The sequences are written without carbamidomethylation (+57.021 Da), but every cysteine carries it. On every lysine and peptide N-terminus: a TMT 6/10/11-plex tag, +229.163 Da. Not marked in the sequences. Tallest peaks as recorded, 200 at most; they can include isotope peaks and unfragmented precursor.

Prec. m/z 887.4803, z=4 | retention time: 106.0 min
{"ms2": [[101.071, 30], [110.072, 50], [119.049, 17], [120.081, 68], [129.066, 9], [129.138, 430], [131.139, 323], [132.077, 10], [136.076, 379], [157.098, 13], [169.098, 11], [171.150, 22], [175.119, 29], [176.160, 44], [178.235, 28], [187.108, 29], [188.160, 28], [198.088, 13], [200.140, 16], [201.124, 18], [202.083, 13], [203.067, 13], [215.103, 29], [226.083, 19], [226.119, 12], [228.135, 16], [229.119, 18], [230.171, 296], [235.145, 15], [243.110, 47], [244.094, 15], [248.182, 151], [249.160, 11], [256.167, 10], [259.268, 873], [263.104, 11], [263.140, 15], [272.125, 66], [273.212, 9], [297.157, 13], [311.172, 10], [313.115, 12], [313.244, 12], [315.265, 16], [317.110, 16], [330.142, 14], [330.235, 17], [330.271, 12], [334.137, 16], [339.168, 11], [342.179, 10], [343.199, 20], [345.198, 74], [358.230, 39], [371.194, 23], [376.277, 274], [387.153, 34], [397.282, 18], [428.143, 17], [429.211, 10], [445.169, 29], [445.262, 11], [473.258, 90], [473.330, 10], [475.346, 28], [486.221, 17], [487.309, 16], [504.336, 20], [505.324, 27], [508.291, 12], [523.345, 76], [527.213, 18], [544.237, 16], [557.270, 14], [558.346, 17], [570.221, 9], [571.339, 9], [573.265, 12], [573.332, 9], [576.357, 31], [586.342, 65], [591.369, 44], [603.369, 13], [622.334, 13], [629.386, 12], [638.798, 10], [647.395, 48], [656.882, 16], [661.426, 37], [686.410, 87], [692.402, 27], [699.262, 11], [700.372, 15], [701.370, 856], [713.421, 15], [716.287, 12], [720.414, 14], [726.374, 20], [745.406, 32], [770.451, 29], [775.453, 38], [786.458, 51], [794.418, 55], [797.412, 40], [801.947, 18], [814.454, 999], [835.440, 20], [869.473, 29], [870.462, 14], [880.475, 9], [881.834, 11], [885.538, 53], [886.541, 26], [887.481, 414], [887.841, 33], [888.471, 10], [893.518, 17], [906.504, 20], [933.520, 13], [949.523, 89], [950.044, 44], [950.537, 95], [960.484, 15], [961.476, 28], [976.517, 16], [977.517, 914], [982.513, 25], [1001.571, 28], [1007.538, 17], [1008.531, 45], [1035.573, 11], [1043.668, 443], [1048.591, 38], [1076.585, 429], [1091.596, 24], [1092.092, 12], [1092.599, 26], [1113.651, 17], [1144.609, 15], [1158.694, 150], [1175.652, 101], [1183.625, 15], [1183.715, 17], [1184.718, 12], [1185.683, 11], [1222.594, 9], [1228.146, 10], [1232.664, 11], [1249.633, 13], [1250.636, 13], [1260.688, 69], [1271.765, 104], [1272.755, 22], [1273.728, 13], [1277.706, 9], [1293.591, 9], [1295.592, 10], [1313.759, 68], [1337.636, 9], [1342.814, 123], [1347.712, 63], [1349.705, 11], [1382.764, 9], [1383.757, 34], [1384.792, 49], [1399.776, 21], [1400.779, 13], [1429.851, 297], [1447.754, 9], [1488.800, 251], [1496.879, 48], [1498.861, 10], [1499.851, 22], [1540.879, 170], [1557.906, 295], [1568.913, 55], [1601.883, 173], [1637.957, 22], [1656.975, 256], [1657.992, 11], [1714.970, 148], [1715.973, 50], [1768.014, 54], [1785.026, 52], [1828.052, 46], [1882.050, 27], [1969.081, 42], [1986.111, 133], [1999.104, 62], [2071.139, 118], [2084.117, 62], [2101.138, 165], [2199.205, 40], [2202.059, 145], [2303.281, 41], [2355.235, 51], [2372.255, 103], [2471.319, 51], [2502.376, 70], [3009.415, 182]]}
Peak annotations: 101.07 Q immonium, 120.08 F immonium, 129.14 tag reporter, 131.14 tag reporter, 136.08 Y immonium, 157.10 int VG, 187.11 int DV-CO, 200.14 int QV-CO, 201.12 int LD-CO, 202.08 int SN, 203.07 int DS, 215.10 int DV, 228.14 int QV, 229.12 int LD, 230.17 whole tag, 235.15 int YV-CO, 243.11 int NQ, 256.17 int VVG, 263.14 int YV, 272.13 int VGD, 317.11 int DSN, 330.14 int SNQ, 342.18 int NQV, 345.20 b(1), 371.19 int VVGD, 376.28 y(1), 387.15 int GDVD, 429.21 int SNQV, 445.17 int DSNQ, 445.26 a(2), 473.26 b(2), 523.35 y(2), 558.35 a(3), 571.34 y(5)-NH3++, 586.34 b(3), 686.41 y(3), 701.37 b(4), 770.45 y(9)-H2O++, 786.46 a(5), 814.45 b(5), 887.48 prec++++, 949.52 y(21)+++, 950.04 y(12)++, 960.48 b(6)-NH3, 977.52 b(6), 1043.67 y(4), 1048.59 a(7), 1076.59 b(7), 1091.60 y(15)-H2O++, 1092.09 y(15)-H2O++ iso1, 1092.60 y(15)-H2O++ iso2, 1158.69 y(5), 1175.65 b(8), 1342.81 y(7), 1347.71 b(10), 1429.85 y(8), 1540.88 y(9)-NH3, 1557.91 y(9), 1656.98 y(10), 1657.99 y(10) iso1, 1768.01 y(11)-NH3, 1785.03 y(11), 1882.05 y(12)-NH3, 1969.08 y(13)-NH3, 1986.11 y(13), 2084.12 y(14)-NH3, 2101.14 y(14), 2355.24 y(17)-NH3, 2372.26 y(17), 2471.32 y(18)
Suggested sequence: DQLDLYVVGDVDSNQVQSAIDKYFK, probability 99%
Explained intensity: 65% | Bonds covered: 22 of 24 | Source protein: Probable inactive metalloprotease YmfF (ymfF, O31764) | Protein's organism: Bacillus subtilis | Observed mass: 3545.892 Da | Order taken from the database: G9-D10, A19-I20

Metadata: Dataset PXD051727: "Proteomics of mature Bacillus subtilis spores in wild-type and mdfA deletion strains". The biological source of the sample is Bacillus subtilis PY79. The sample: strain: PY79; material: mature spores; extract: high pH reversed-phase peptide fraction; fraction: 5. enzyme=trypsin. Run on Orbitrap Fusion.